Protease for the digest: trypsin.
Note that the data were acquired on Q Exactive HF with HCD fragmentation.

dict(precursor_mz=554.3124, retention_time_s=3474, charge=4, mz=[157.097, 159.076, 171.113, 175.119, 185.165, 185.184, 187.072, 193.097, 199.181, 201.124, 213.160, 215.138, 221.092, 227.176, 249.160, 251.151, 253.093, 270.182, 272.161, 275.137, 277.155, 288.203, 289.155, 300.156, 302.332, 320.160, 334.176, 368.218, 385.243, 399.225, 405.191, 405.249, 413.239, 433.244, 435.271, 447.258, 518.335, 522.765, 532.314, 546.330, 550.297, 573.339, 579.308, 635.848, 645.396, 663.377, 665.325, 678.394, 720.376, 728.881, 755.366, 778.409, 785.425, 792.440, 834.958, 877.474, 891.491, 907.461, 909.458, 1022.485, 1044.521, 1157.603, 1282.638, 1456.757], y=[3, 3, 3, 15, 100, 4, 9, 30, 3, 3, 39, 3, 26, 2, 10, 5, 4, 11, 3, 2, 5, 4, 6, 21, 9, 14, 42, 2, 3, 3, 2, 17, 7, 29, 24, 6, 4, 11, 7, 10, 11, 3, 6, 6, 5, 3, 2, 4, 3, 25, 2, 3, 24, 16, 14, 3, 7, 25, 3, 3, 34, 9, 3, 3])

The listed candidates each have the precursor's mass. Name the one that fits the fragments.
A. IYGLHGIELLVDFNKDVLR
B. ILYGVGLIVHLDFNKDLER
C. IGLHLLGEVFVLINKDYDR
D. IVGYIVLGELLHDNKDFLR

It's D: IVGYIVLGELLHDNKDFLR. Matched b and y ion counts: 6 for A, 5 for B, 2 for C and 22 for D.

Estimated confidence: 0.99
Annotation: 185.165 is a2; 334.176 is GYI internal; 213.160 is b2; 1044.521 is y8; 193.097 is GY-28 internal; 433.244 is b4; 221.092 is GY internal; 907.461 is y7; 728.881 is y12^2; 435.271 is y3; 785.425 is y13^2; 300.156 is LGE internal; 405.249 is a4; 792.440 is y6; 175.119 is y1; 320.160 is VGY internal; 834.958 is y14^2; 522.765 is y8^2; 270.182 is b3; 550.297 is y4; 249.160 is YI-28 internal; 546.330 is b5; 1157.603 is y9; 187.072 is GE internal; 413.239 is LGEL internal; 891.491 is y15^2; 635.848 is y10^2; 579.308 is y9^2; 645.396 is b6; 277.155 is YI internal; 251.151 is LH internal; 253.093 is HD internal; 518.335 is a5; 678.394 is y5; 288.203 is y2; 171.113 is LG internal; 720.376 is y12-17^2; 199.181 is LL-28 internal; 157.097 is VG internal; 1456.757 is y12; 399.225 is VLGE internal; 159.076 is GE-28 internal; 227.176 is LL internal